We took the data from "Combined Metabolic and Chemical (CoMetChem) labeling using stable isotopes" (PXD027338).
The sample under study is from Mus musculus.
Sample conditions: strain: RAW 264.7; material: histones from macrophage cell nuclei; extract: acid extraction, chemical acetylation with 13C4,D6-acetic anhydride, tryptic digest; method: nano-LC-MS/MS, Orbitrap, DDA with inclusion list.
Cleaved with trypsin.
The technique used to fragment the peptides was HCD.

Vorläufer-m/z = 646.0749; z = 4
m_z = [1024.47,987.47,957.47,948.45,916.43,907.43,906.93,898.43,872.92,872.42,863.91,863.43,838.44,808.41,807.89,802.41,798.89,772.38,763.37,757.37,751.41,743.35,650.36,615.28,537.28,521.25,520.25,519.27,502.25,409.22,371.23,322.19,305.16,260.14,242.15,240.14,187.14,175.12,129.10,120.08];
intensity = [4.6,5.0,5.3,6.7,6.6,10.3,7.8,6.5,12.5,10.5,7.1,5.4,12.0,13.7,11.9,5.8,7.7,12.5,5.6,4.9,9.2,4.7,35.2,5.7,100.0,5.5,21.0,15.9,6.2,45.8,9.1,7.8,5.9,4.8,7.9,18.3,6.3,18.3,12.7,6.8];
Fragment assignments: 175.12 -> y1 +R, 322.19 -> y2 +F, 409.22 -> y3 +S, 537.28 -> y4 +Q, 650.36 -> y5 +L, 751.41 -> y6 +T, 838.44 -> y7 +S, 371.23 -> b3 +EKL, 757.37 -> b6 +QEE, 772.38 -> b12²⁺, 807.89 -> b13²⁺ +A, 872.42 -> b14²⁺ +E, 305.16 -> y2-NH3, 519.27 -> y4-H2O, 520.25 -> y4-NH3, 240.14 -> b2-H2O, 763.37 -> b12-H2O²⁺, 798.89 -> b13-H2O²⁺, 863.91 -> b14-NH3²⁺, 906.93 -> b15-H2O²⁺, 907.43 -> b15-NH3²⁺, 957.47 -> b16-H2O²⁺, 242.15 -> internal LQ, 120.08 -> immonium F, 872.92 -> b14²⁺ isotope
First choice: EKLQEEMLQREEAESTLQSFR (confident, 99%)
Modifications: none
Formula: C108H177N31O40S
Monoisotopic mass: 2580.2490 Da
Error: +8.3 ppm
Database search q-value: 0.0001
Protein match: Vimentin (Vim, P20152)
Order taken from the database: E1-L3, Q4-E6, M7-E12